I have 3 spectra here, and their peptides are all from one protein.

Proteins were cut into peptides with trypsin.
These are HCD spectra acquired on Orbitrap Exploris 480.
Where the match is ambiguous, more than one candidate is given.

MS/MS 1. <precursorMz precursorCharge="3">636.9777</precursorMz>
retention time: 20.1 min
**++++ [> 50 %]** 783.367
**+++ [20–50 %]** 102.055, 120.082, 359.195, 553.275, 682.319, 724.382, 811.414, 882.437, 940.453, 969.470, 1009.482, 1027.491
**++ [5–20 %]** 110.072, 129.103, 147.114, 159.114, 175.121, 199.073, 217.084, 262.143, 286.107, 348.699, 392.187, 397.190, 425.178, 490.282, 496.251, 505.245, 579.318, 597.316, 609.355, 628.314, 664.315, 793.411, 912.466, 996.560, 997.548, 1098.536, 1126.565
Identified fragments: y1 +K 147.114, y2 +D 262.143, y3 +P 359.195, y4 +H 496.251, y5 +G 553.275, y6 +E 682.319, y7 +T 783.367, y7++ 392.187, y8 +V 882.437, y9 +S 969.470, b4 490.282, b6 +FS 724.382, b7 +S 811.414, b8 +E 940.453, b9 +S 1027.491, b10 +V 1126.565, y1-H2O 129.103, y6-H2O 664.315, b7-H2O 793.411, b9-H2O 1009.482, b9-H2O++ 505.245, a8 912.466, SE-H2O internal 199.073, SE internal 217.084, TEGH internal 425.178, E immonium 102.055, H immonium 110.072, F immonium 120.082
Peptide call: GRYLFSSESVTEGHPDK 0.99

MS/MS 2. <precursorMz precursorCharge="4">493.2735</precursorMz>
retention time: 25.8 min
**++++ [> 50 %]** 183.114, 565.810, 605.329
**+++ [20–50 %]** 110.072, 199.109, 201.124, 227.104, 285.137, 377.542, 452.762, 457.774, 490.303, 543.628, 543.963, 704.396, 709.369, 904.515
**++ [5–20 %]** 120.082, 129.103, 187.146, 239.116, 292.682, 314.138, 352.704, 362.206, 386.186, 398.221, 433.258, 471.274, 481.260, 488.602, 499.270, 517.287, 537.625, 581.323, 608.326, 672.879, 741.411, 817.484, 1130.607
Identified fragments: y3 +NTK 362.206, y4 +K 490.303, y5 +D 605.329, y6 +V 704.396, y6++ 352.704, y7 +L 817.484, y8 +S 904.515, y8++ 452.762, y9++ +E 517.287, y10 +P 1130.607, y10++ 565.810, y10+++ 377.542, y12++ +TL 672.879, y13++ +H 741.411, y14+++ +F 543.628, y15+++ +I 581.323, y1-H2O 129.103, b5-H2O 608.326, b6-H2O 709.369, a2 201.124, PE-CO internal 199.109, PE internal 227.104, HT internal 239.116, FH internal 285.137, PES internal 314.138, FHT internal 386.186, IFH internal 398.221, IFHT internal 499.270, H immonium 110.072, F immonium 120.082, y14+++ 13C 543.963
Peptide call: EVIFHTLPESLVDKNTK 0.99

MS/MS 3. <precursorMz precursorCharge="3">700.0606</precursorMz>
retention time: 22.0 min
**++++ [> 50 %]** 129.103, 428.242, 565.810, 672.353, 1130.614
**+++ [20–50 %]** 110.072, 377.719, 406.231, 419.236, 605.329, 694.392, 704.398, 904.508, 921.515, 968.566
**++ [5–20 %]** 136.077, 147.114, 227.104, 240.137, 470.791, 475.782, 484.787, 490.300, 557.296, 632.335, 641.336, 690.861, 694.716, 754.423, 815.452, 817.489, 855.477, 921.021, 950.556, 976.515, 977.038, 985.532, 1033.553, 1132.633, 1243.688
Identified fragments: y1 +K 147.114, y4 +KNT 490.300, y5 +D 605.329, y6 +V 704.398, y7 +L 817.489, y8 +S 904.508, y9 +E 1033.553, y10 +P 1130.614, y10++ 565.810, y11 +L 1243.688, y16++ 921.021, y17++ +E 985.532, b6 754.423, b6++ 377.719, b7 +T 855.477, b7++ 428.242, b8 +L 968.566, b8++ 484.787, b11++ +PES 641.336, b17++ 976.515, y1-H2O 129.103, y10-NH3++ 557.296, y17-NH3++ 977.038, b2-H2O 240.137, b7-H2O++ 419.236, b8-H2O 950.556, b8-H2O++ 475.782, b11-H2O++ 632.335, p-NH3+++ 694.392, PE internal 227.104, H immonium 110.072, y16++ 13C 921.515
Peptide call: KEVIFHTLPESLVDKNTK 0.99

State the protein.
S-adenosylmethionine synthase (metK, A0A4P6HGM5, Solidesulfovibrio carbinolicus).

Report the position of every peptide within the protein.
GRYLFSSESVTEGHPDK (6-22), KEVIFHTLPESLVDKNTK (209-226), EVIFHTLPESLVDKNTK (210-226).

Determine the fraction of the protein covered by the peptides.
9% coverage, from 35 of 389 residues.